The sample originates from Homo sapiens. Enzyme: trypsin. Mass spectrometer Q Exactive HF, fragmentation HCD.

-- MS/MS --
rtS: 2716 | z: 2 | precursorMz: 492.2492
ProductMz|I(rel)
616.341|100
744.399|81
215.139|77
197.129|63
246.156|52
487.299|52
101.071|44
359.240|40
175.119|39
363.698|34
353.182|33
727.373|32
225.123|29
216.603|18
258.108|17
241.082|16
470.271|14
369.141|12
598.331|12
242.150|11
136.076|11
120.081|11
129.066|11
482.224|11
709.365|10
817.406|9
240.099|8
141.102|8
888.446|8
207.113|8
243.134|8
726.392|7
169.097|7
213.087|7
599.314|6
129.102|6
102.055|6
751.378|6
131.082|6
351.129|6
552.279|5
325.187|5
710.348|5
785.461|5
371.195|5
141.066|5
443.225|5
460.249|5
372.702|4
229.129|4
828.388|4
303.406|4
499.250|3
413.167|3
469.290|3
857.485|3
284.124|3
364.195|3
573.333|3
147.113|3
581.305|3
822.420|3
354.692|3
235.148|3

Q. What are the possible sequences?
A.
  [Gln->pyro-Glu]-QQQEQIAR 99%

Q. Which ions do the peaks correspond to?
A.
* 175.119 = y1
* 246.156 = y2
* 359.240 = y3
* 487.299 = y4
* 616.341 = y5
* 744.399 = y6
* 372.702 = y6++
* 240.099 = b2
* 229.129 = y2-NH3
* 469.290 = y4-H2O
* 470.271 = y4-NH3
* 598.331 = y5-H2O
* 599.314 = y5-NH3
* 726.392 = y6-H2O
* 727.373 = y6-NH3
* 363.698 = y6-H2O++
* 351.129 = b3-NH3
* 242.150 = int. QI
* 258.108 = int. QE
* 353.182 = int. EQI-H2O
* 371.195 = int. EQI
* 499.250 = int. QEQI
* 101.071 = imm Q
* 102.055 = imm E

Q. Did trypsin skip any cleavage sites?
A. Missed sites: 0.